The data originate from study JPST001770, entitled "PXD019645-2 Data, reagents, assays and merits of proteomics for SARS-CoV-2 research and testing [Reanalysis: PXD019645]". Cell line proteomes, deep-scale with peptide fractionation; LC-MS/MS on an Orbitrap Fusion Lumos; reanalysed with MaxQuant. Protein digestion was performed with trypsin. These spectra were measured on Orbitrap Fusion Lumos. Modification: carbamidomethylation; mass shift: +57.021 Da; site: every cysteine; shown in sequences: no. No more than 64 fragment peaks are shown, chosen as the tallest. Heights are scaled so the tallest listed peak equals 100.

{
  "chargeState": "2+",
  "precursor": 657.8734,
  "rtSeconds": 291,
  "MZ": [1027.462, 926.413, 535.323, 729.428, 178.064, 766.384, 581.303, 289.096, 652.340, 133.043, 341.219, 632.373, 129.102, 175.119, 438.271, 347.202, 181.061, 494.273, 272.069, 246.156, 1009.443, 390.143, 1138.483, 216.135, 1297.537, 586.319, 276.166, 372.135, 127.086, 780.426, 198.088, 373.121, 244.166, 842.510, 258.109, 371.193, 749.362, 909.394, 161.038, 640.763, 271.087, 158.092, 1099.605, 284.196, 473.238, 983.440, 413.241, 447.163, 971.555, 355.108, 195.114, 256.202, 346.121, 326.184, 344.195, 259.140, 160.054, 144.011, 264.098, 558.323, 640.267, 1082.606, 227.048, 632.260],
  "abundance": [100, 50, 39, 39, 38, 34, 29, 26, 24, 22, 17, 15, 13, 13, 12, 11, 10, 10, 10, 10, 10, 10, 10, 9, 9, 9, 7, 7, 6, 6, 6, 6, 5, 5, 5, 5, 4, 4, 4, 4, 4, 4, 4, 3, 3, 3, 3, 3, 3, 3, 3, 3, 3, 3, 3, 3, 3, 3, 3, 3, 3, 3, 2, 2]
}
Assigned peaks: y1-H2O = 129.102 | b2 = 216.135 | y2 = 244.166 | b3-H2O = 326.184 | y3 = 341.219 | b3 = 344.195 | int(QEL) = 371.193 | y4 = 438.271 | b4 = 473.238 | y5 = 535.323 | a5 = 558.323 | b5 = 586.319 | y6 = 632.373 | y7 = 729.428 | b7 = 780.426 | y8 = 842.510 | y9 = 971.555 | y10 = 1099.605
Top hit: SKQELPPPPPPK (99%)
PTMs: none; Elemental formula: C61H99N15O17; Calculated mass: 1313.7343 Da; Precursor error: -1.6 ppm; Backbone bonds with an ion: 9 of 11; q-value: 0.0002; Precursor neutral mass: 1313.732 Da